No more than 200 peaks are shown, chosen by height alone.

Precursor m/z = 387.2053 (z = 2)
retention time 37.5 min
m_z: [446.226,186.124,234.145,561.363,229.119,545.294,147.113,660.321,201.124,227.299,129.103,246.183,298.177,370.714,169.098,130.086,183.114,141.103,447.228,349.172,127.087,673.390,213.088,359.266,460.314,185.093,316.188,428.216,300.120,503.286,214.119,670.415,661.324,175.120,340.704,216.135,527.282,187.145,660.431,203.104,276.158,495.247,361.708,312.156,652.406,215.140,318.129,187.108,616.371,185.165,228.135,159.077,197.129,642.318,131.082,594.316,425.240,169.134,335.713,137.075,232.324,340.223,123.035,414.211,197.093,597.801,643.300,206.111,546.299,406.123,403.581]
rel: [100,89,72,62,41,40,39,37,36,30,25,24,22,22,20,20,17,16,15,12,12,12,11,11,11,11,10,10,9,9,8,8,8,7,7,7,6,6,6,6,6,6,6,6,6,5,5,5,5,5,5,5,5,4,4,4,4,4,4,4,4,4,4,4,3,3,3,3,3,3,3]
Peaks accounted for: 147.113 = y1 +K | 234.145 = y2 +S | 349.172 = y3 +D | 446.226 = y4 +P | 545.294 = y5 +V | 660.321 = y6 +D | 229.119 = b2 +LD | 425.240 = b4 +VP | 129.103 = y1-18 | 130.086 = y1-17 | 216.135 = y2-18 | 428.216 = y4-18 | 527.282 = y5-18 | 643.300 = y6-17 | 201.124 = a2 | 169.134 = internal-VP-28 | 185.093 = internal-PD-28 | 197.129 = internal-VP | 213.088 = internal-PD | 300.120 = internal-PDS | 312.156 = internal-DVP | 447.228 = y4 isotope | 546.299 = y5 isotope | 661.324 = y6 isotope
Sequence: LDVPDSK - 0.99
Mods: none
Formula: C33H56N8O13
Precursor mass error: -0.8 ppm
Bond coverage: 6 of 6
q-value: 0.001
Neutral mass: 772.396 Da
Order not shown by the fragments: none

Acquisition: Species: Arabidopsis thaliana. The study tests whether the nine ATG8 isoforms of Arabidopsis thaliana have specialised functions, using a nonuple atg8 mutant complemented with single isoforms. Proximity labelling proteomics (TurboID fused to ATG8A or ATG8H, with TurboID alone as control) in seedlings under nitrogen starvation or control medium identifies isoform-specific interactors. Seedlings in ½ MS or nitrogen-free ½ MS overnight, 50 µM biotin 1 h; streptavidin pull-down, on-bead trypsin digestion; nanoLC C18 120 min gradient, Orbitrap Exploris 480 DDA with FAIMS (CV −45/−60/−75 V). Recorded for this sample: strain: Col-0; material: seedlings, 7-day-old; extract: streptavidin pull-down of biotinylated proteins, on-bead trypsin digest. The sample was digested using trypsin. The instrument was Orbitrap Exploris 480, and the fragmentation method was HCD.